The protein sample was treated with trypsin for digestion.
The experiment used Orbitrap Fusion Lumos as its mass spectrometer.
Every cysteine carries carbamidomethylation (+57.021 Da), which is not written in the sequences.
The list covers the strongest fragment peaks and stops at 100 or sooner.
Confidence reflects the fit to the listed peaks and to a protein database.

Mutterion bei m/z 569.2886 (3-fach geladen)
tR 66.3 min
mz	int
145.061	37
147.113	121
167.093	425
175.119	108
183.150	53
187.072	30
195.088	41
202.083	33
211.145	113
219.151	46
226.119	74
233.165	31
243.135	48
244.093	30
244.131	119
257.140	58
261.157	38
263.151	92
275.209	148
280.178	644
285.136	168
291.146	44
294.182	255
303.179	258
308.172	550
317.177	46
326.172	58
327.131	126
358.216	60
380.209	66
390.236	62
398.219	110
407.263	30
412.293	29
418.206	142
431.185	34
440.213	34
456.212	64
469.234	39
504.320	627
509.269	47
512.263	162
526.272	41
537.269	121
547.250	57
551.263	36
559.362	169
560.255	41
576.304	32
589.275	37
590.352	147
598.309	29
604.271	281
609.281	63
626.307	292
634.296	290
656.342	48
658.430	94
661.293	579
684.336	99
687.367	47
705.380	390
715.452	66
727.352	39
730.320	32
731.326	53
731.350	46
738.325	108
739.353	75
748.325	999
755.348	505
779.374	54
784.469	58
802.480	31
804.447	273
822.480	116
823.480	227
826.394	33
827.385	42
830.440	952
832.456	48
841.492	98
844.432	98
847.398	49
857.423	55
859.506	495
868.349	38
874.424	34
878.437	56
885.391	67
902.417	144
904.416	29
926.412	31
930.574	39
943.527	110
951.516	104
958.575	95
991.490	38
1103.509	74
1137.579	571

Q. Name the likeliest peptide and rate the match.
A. HFINNEFVDSIDKK (confidence 0.99)

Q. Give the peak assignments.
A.
y1: 147.113
a2: 257.140
y2: 275.209
b2: 285.136
b3-H2O: 380.209
y3: 390.236
b3: 398.219
b4: 512.263
y5: 590.352
a5: 598.309
b5-NH3: 609.281
b5: 626.307
y6-H2O: 687.367
y6: 705.380
a6: 727.352
b6-NH3: 738.325
b6: 755.348
y7: 804.447
a7: 874.424
b7-NH3: 885.391
b7: 902.417
y8: 951.516
Probable second peptide in the scan: KGLLFVGSGVSGGEDGAR, charge 3, m/z 569.30; its peaks: y1 175.119, y3 303.179, b4 412.293, y4 418.206, y5 547.250, b5 559.362, y6 604.271, b6 658.430, y7 661.293, b7 715.452, y8 748.325, b8 802.480, y9 847.398, b9 859.506, y10 904.416, b10 958.575